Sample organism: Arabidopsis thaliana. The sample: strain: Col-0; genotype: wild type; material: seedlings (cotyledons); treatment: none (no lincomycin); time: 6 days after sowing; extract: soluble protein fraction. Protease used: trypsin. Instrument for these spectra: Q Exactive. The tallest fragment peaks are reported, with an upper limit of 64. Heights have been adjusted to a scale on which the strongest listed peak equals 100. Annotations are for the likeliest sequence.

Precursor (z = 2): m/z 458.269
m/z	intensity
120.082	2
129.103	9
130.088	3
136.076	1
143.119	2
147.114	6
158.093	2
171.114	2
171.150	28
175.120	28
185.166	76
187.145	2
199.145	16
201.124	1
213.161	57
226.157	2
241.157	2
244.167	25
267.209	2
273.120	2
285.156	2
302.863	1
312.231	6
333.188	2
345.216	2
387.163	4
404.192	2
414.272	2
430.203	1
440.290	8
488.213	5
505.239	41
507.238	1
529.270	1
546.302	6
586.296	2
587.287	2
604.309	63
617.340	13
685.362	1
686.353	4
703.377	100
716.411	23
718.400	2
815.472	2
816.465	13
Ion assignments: 175.12 -> y1 +R, 404.19 -> y3 +ND, 505.24 -> y4 +T, 604.31 -> y5 +V, 703.38 -> y6 +V, 816.47 -> y7 +L, 213.16 -> b2 +VL, 312.23 -> b3 +V, 158.09 -> y1-NH3, 273.12 -> y2-NH3, 387.16 -> y3-NH3, 488.21 -> y4-NH3, 586.30 -> y5-H2O, 587.29 -> y5-NH3, 685.36 -> y6-H2O, 686.35 -> y6-NH3, 185.17 -> a2, 171.15 -> int. VV-CO, 199.15 -> int. VV, 201.12 -> int. VT
Sequence: VLVVTNDR
Est. probability: 0.99
Chemical formula: C39H70N12O13
Explained intensity: 78%
Cleavages seen: 6 of 7
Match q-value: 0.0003